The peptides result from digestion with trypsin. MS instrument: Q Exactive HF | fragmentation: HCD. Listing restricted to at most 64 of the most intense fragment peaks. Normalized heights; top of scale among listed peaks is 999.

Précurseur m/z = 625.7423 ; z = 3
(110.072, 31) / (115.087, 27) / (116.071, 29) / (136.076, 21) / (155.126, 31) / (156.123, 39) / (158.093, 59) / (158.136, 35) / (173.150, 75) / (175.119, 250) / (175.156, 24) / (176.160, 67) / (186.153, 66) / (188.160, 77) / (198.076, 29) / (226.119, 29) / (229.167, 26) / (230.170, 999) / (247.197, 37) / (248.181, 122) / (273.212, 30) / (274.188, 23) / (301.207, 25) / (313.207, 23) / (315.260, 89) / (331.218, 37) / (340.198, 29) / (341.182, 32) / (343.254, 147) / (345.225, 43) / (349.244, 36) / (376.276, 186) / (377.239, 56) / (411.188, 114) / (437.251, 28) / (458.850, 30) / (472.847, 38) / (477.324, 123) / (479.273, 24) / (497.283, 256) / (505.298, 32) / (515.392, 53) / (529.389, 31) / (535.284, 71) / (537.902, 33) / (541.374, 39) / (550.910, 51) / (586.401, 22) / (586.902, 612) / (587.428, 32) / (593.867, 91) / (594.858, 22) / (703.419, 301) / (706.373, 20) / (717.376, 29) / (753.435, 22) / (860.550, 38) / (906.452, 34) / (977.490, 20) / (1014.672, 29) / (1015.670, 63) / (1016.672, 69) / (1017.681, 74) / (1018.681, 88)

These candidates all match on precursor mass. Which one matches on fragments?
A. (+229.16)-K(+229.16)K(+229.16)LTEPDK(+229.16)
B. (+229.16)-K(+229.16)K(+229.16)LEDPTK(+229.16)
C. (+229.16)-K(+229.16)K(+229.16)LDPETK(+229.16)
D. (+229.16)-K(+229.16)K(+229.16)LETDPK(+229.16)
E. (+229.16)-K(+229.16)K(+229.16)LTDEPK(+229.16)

Answer: C

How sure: secure
Ions assigned: {"230.17": "tag ion", "586.90": "b_4 2+", "703.42": "y_4", "376.28": "y_1", "477.32": "y_2", "472.85": "b_2 2+", "587.43": "b_1", "529.39": "b_3 2+"}